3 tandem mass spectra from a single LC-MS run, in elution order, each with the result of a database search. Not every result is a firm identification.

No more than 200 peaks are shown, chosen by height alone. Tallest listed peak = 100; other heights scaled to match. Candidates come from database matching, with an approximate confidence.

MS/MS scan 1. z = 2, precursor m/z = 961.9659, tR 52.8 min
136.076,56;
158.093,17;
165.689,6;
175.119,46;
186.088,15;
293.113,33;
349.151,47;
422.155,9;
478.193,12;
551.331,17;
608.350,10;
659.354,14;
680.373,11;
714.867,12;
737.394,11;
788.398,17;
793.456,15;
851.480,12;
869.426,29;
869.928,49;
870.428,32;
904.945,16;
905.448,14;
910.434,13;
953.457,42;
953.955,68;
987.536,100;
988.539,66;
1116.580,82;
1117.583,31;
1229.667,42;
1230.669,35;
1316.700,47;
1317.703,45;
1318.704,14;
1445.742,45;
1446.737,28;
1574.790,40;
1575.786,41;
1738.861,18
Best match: NAYEESLEH[Carbamidomethyl]LETFKR
P(correct): 0.75
Other candidates: something else (0.25)
Observed mass: 1921.917 Da
Matched peaks: imm. Y = 136.08 | a2 = 158.09 | y1 = 175.12 | b2 = 186.09 | internal YE = 293.11 | b3 = 349.15 | internal YEE = 422.16 | b4 = 478.19 | y4 = 551.33 | y5 = 680.37 | y11-NH3²⁺ = 714.87 | y6 = 793.46 | y13²⁺ = 869.43 | y13²⁺ isotope = 869.93 | y13²⁺ 2nd isotope = 870.43 | y14²⁺ = 904.95 | y14²⁺ isotope = 905.45 | precursor-NH3²⁺ = 953.46 | precursor-NH3²⁺ isotope = 953.96 | y7 = 987.54 | y7 isotope = 988.54 | y8 = 1116.58 | y8 isotope = 1117.58 | y9 = 1229.67 | y9 isotope = 1230.67 | y10 = 1316.70 | y10 isotope = 1317.70 | y10 2nd isotope = 1318.70 | y11 = 1445.74 | y11 isotope = 1446.74 | y12 = 1574.79 | y12 isotope = 1575.79

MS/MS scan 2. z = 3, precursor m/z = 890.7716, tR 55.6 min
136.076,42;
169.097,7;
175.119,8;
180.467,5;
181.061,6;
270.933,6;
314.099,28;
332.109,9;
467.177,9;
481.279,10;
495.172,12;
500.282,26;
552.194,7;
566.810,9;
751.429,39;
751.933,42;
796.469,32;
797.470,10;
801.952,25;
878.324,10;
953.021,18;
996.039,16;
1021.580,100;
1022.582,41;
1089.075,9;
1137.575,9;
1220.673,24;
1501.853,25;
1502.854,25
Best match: [Formyl]-TSDYGQSETATPALAQPQPAKPVER
P(correct): 0.35
Other candidates: something else (0.65)
Observed mass: 2669.293 Da
Matched peaks: imm. Y = 136.08 | internal PA = 169.10 | y1 = 175.12 | b3-H2O = 314.10 | b3 = 332.11 | a4 = 467.18 | internal PALAQ = 481.28 | b4 = 495.17 | y4 = 500.28 | b5 = 552.19 | y10-NH3²⁺ = 566.81 | y14²⁺ = 751.43 | y14²⁺ isotope = 751.93 | y7 = 796.47 | y7 isotope = 797.47 | y15²⁺ = 801.95 | b8-H2O = 878.32 | y19²⁺ = 996.04 | y9 = 1021.58 | y9 isotope = 1022.58 | y11 = 1220.67 | y14 = 1501.85 | y14 isotope = 1502.85

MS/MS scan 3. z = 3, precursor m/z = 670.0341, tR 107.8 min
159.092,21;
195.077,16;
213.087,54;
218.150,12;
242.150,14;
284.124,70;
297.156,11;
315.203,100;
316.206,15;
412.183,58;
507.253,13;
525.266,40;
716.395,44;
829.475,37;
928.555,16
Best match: [Formyl]-SPAQILQWQVLSNTVPAK
P(correct): 0.90
Other candidates: n/a
Observed mass: 2007.080 Da
Matched peaks: imm. W = 159.09 | b2-H2O = 195.08 | b2 = 213.09 | y2 = 218.15 | internal QI = 242.15 | b3 = 284.12 | internal PAQ = 297.16 | y3 = 315.20 | y3 isotope = 316.21 | b4 = 412.18 | b5-H2O = 507.25 | b5 = 525.27 | y7 = 716.40 | y8 = 829.48 | y9 = 928.56

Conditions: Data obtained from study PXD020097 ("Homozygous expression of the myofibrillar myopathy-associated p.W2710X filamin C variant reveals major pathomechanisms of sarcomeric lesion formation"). The sample was sourced from Mus musculus. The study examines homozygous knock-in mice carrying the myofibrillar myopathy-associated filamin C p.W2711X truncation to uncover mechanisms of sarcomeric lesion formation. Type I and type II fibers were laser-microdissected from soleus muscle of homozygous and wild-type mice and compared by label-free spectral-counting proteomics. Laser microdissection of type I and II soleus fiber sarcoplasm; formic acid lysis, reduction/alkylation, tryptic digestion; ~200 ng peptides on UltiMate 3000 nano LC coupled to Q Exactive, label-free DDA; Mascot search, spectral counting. Recorded for this sample: material: soleus muscle fiber sarcoplasm, laser-microdissected; extract: tryptic digest. The peptides result from digestion with trypsin. MS used: Q Exactive.